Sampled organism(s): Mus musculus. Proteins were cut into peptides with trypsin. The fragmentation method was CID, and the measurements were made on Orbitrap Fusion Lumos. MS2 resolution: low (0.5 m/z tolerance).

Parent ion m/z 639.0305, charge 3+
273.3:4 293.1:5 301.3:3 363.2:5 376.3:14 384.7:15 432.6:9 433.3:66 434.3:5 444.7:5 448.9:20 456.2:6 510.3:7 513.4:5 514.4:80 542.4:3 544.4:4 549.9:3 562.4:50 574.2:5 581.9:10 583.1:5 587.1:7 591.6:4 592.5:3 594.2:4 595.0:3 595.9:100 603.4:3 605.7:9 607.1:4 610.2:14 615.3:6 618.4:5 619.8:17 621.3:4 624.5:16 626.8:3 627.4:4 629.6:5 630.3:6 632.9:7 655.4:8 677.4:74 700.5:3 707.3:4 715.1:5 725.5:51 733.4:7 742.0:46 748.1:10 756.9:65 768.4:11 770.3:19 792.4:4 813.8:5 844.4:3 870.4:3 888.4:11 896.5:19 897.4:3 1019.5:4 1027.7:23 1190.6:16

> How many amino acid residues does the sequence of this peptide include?
Its length is 12 residues.

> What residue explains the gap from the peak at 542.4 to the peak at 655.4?
The two peaks differ by 113.0; this matches leucine or isoleucine (L/I), residue mass 113.1.

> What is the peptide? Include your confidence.
1. (tmt)-ALQLLQMYYEGK(tmt) (99%)

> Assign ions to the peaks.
[(376.3, "y1"), (433.3, "y2"), (562.4, "y3"), (725.5, "y4"), (888.4, "y5"), (1019.5, "y6"), (510.3, "y6++"), (574.2, "y7++"), (301.3, "b1"), (542.4, "b3"), (655.4, "b4"), (768.4, "b5"), (384.7, "b5++"), (896.5, "b6"), (448.9, "b6++"), (1027.7, "b7"), (1190.6, "b8"), (595.9, "b8++"), (677.4, "b9++"), (742.0, "b10++"), (770.3, "b11++"), (544.4, "y3-H2O"), (707.3, "y4-H2O"), (870.4, "y5-H2O"), (273.3, "a1"), (514.4, "b7++ or a3"), (434.3, "y2 isotope"), (897.4, "b6 isotope")]

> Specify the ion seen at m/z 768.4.
For m/z 768.4, the assignment is b5: the first 5 residues (ALQLL), charge 1+.

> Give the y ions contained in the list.
y1, y2, y3, y4, y5, y6 and y7.